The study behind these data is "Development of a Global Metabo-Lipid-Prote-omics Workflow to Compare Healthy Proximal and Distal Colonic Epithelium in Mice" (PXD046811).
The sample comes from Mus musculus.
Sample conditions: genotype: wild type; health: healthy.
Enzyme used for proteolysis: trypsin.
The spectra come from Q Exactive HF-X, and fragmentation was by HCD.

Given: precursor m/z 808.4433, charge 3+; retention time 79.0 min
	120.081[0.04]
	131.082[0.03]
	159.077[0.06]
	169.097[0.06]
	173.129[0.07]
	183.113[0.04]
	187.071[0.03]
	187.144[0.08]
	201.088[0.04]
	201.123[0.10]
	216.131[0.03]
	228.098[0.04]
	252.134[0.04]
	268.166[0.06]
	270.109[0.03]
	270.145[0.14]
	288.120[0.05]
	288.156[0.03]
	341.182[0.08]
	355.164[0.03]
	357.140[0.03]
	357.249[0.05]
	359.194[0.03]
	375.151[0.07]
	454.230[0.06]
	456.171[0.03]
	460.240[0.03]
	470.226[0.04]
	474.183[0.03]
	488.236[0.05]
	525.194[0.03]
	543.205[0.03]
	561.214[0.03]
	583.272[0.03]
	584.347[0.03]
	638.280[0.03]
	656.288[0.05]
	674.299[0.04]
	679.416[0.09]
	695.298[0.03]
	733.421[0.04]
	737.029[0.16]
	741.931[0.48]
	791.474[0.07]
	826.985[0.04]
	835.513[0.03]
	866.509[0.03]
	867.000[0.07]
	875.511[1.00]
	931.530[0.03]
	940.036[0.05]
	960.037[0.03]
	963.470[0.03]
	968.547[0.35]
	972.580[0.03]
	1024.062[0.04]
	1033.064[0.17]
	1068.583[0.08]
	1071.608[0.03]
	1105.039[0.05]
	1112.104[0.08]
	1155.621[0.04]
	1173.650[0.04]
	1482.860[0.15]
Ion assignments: 131.082 int(SA-CO) | 159.077 int(SA) | 169.097 int(PA) | 173.129 a2 | 183.113 b2-H2O | 187.071 int(EG) | 201.088 int(AE) | 201.123 b2 | 268.166 int(PAV) | 270.109 int(SAE-H2O) | 270.145 b3-H2O | 288.120 int(SAE) | 288.156 b3 | 341.182 b4-H2O | 355.164 int(GEPA) | 357.249 y3 | 359.194 b4 | 375.151 int(SSAE) | 460.240 a5 | 470.226 b5-H2O | 488.236 b5 | 656.288 b7-H2O | 674.299 b7 | 679.416 y6 | 733.421 y13-NH3++ | 741.931 y13++ | 791.474 y14++ | 826.985 y15++ | 835.513 y7 | 866.509 y16-H2O++ | 867.000 y16-NH3++ | 875.511 y16++ | 931.530 y17-NH3++ | 940.036 y17++ | 960.037 y18-NH3++ | 968.547 y18++ | 972.580 y8 | 1024.062 y19-H2O++ | 1033.064 y19++ | 1068.583 y20++ | 1112.104 y21++ | 1155.621 y22++ | 1173.650 y10 | 1482.860 y13
Likeliest peptide: LSSAEGEPAVPVLSNHRPPQPLK - 0.99
Calculated mass: 2422.2969 Da | Error: +4.6 ppm | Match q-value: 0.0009 | Protein: Carbonic anhydrase 1 (Ca1, P13634) | Residues: 231-253 | Observed mass: 2422.308 Da | Termini: one end was not made by the enzyme | Order not shown by the fragments: P11-L13, S14-N15, P18-Q20, P21-K23